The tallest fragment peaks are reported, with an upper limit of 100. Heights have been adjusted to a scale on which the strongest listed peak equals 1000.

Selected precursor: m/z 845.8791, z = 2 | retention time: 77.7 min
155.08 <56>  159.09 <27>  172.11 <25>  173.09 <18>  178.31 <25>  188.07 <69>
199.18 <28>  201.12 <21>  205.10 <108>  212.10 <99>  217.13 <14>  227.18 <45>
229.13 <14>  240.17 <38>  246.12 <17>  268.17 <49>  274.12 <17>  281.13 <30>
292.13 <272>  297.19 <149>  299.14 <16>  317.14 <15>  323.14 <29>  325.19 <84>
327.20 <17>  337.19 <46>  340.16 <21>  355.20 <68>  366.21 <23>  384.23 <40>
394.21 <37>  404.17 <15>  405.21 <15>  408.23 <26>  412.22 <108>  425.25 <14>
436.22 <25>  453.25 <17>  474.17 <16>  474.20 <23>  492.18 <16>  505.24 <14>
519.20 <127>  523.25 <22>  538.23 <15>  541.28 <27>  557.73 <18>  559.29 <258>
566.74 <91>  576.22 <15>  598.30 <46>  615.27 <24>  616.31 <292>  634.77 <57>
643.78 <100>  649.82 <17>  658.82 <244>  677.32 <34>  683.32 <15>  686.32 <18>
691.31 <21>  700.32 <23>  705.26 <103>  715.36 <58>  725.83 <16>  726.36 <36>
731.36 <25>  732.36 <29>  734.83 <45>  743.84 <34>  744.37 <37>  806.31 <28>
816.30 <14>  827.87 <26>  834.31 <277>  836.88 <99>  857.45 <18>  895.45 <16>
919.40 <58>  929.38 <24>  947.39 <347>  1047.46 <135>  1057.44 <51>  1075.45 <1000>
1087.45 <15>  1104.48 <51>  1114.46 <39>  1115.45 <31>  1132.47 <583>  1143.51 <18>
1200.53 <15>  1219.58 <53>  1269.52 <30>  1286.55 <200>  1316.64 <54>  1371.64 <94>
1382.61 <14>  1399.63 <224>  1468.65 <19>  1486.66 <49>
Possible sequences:
1. RC(cam)SDGEELQGPGLSW (prob. 0.99)
PTMs: carbamidomethylation on C2
Theoretical neutral mass: 1689.7417 Da
Backbone bonds with an ion: 13 of 14
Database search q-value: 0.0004
Protein match: Vitelline membrane outer layer protein 1 homolog (VMO1, Q7Z5L0)
Protein positions: 145-159
Measured neutral mass: 1689.744 Da
Stretches of unproven order: R1-C2
Peak identities: y1 205.10 | y2 292.13 | y3 405.21 | y5 559.29 | y6 616.31 | y7 744.37 | y8 857.45 | b2 317.14 | b3 404.17 | b4 519.20 | b5 576.22 | b6 705.26 | b7 834.31 | b8 947.39 | b8²⁺ 474.20 | b9 1075.45 | b9²⁺ 538.23 | b10 1132.47 | b10²⁺ 566.74 | b11²⁺ 615.27 | b12 1286.55 | b12²⁺ 643.78 | b13 1399.63 | b13²⁺ 700.32 | b14 1486.66 | b14²⁺ 743.84 | y2-H2O 274.12 | y5-H2O 541.28 | y6-H2O 598.30 | y7-H2O 726.36 | b7-H2O 816.30 | b8-H2O 929.38 | b9-H2O 1057.44 | b10-H2O 1114.46 | b10-NH3 1115.45 | b10-H2O²⁺ 557.73 | b12-NH3 1269.52 | b12-H2O²⁺ 634.77 | b13-NH3 1382.61 | b13-H2O²⁺ 691.31 | b14-H2O 1468.65 | b14-H2O²⁺ 734.83 | a7 806.31 | a8 919.40 | a9 1047.46 | a10 1104.48 | a13 1371.64 | precursor-H2O²⁺ 836.88 | internal-GP 155.08 | internal-LS 201.12 | internal-GPG 212.10 | internal-PGL 268.17 | internal-GPGL 325.19 | internal-QGPG 340.16 | internal-PGLS 355.20 | immonium W 159.09

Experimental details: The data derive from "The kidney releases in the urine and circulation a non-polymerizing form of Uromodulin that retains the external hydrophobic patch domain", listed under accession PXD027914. The sample was sourced from Homo sapiens. The sample: method: Orbitrap Fusion Lumos, chymotrypsin digest, EThcD. Digestion enzyme: chymotrypsin. The spectra were recorded with HCD fragmentation.